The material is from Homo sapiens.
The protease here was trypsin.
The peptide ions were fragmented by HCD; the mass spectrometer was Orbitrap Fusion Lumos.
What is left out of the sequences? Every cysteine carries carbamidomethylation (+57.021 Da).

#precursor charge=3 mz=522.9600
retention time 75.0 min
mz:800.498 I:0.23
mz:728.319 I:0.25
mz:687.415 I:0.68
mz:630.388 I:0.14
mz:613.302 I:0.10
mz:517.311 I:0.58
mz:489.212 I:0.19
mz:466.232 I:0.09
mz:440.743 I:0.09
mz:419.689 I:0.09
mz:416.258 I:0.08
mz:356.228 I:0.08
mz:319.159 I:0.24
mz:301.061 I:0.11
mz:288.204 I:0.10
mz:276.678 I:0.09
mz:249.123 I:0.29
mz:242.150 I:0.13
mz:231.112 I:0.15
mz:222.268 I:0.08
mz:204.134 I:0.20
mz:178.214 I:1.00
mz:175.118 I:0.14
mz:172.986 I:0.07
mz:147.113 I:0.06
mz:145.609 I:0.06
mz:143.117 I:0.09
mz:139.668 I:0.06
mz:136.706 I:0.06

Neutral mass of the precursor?
1565.858 Da, where the mass equals 3 times (m/z − 1.00728).

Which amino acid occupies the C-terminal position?
Arginine (R)

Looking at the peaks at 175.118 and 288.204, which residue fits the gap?
They sit 113.086 apart, and that matches leucine or isoleucine (L/I) (residue mass 113.084).

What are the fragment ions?
175.118: y1+; 242.150: internal QL; 249.123: a2+; 288.204: y2+; 356.228: internal K(+114.04)L; 416.258: y3+; 517.311: y4+; 630.388: y5+; 687.415: y6+; 800.498: y7+

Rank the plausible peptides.
EFFTK(+114.04)LGITQLR
How sure: 0.99

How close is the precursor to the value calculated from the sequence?
Calculation gives m/z 522.9595, hence an error of +1.0 ppm.

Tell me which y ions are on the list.
y1, y2, y3, y4, y5, y6 and y7.

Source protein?
Phenylalanine--tRNA ligase alpha subunit (FARSA, Q9Y285), residues 393 to 404.

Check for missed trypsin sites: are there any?
None present.